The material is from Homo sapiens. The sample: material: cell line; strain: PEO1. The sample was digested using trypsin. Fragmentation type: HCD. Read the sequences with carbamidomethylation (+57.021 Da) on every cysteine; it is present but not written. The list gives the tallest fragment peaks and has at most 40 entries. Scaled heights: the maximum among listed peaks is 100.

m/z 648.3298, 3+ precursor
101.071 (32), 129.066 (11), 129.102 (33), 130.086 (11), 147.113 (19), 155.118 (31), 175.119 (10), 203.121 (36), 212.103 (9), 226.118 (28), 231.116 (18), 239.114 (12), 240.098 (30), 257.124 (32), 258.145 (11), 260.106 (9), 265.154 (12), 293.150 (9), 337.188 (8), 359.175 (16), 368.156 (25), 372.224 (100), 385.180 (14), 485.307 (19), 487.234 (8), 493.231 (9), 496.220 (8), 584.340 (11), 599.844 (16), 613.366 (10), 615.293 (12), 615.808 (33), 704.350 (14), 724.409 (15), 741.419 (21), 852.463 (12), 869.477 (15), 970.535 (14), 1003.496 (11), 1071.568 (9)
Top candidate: VMQQQQQTTQQQLPQK with an M+1 precursor - 90%
Chemical formula: C80H136N26O28S; Bonds covered: 12 of 15; From protein: Splicing factor 3A subunit 1 (SF3A1, Q15459); Residues: 116-131; Protein's organism: Homo sapiens; Precursor neutral mass: 1941.968 Da (M+1 peak); Order not fixed by the main ion series: V1-M2, P14-Q15
Ions assigned: 372.224 [y3]; 203.121 [a2]; 129.102 [y1-H2O]; 101.071 [immonium Q]; 257.124 [internal-QQ]; 226.118 [internal-PQ]; 741.419 [y6]; 485.307 [y4]; 147.113 [y1]; 231.116 [b2]; 359.175 [b3]; 869.477 [y7]; 385.180 [internal-QQQ]; 970.535 [y8]; 852.463 [y7-NH3]; 615.293 [b5]; 130.086 [y1-NH3]; 258.145 [y2-NH3]; 613.366 [y5]; 260.106 [internal-MQ]; 1071.568 [y9]; 487.234 [b4]